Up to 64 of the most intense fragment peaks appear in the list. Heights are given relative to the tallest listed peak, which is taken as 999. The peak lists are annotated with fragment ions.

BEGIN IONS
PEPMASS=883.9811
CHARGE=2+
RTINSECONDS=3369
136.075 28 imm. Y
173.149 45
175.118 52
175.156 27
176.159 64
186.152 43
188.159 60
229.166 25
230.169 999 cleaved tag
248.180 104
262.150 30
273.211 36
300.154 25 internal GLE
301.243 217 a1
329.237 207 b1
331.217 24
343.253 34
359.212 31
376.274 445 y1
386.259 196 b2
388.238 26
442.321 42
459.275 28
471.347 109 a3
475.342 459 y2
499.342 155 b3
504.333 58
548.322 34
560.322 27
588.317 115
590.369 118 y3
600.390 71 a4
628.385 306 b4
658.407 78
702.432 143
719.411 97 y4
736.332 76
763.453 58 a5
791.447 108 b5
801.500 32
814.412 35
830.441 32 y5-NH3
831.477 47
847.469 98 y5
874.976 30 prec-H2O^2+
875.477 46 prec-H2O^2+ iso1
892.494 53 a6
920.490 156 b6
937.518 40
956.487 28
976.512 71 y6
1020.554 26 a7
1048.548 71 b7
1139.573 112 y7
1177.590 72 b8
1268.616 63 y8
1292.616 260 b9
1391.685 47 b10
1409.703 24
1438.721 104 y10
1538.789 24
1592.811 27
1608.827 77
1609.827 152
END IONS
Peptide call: (tmt)-VGLEYEQEDVK(tmt) - confident
Modifications: a TMT 6/10/11-plex tag on the N-terminus and a TMT 6/10/11-plex tag on K11
Elemental formula: C73[13C]8H129N15[15N]2O26
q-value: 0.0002
Taxon: Drosophila melanogaster
Measured neutral mass: 1765.948 Da
Residues whose order the peaks leave open: none

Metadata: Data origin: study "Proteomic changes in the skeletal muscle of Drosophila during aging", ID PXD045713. Organism: Drosophila melanogaster. The study asks how the skeletal muscle proteome of Drosophila changes with age, as part of work on the ubiquitin-conjugating enzyme UBE2D/eff in proteostasis. Thoraces from young (1-week) and old (8-week) male w1118 flies (5 biological replicates each) were TMT-labelled, pooled and fractionated, so every run holds all samples. Experimental condition: run type: fraction series; strain: w1118; material: thorax (skeletal muscle), male; mixed conditions: age 1 week and 8 weeks; fraction: 5. Digestion protease: trypsin. Note that the data were acquired on Orbitrap Fusion with HCD fragmentation.